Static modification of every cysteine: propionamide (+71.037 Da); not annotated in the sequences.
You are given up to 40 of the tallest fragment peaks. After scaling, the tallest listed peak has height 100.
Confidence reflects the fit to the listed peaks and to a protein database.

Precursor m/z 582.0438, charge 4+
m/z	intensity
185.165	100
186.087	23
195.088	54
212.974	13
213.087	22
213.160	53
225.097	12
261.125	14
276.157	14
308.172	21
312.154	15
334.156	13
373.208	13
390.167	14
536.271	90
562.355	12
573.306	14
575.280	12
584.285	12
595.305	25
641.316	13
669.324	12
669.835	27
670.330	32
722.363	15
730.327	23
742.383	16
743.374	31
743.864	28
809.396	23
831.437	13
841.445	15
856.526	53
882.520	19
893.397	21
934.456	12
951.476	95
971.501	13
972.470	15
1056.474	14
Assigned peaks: 185.165 a2 | 213.160 b2 | 276.157 y2 | 312.154 int(PDV) | 390.167 int(PYE) | 536.271 y4 | 669.324 y12-NH3++ | 722.363 y6 | 809.396 y7 | 893.397 y16++ | 971.501 b9 | 972.470 y8
Sequences that fit:
1) LVVDLTNTDPDVAYSSVPYEK (prob. 90%)
Theoretical neutral mass: 2324.1424 Da; Matched intensity: 37%; Cleavages seen: 8 of 20; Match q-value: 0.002; Precursor neutral mass: 2324.146 Da; Order taken from the database: L1-V2, V3-L5, T6-D9, P10-A13, S16-V17, P18-Y19, E20-K21

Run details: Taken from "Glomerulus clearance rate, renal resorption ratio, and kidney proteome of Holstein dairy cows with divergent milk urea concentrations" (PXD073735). The sample is from Bos taurus. Recorded for this sample: strain: German Holstein; material: kidney cortex and medulla; medium: total mixed ration, 15% crude protein. Protein cleavage by trypsin. Instrument of acquisition: Q Exactive HF.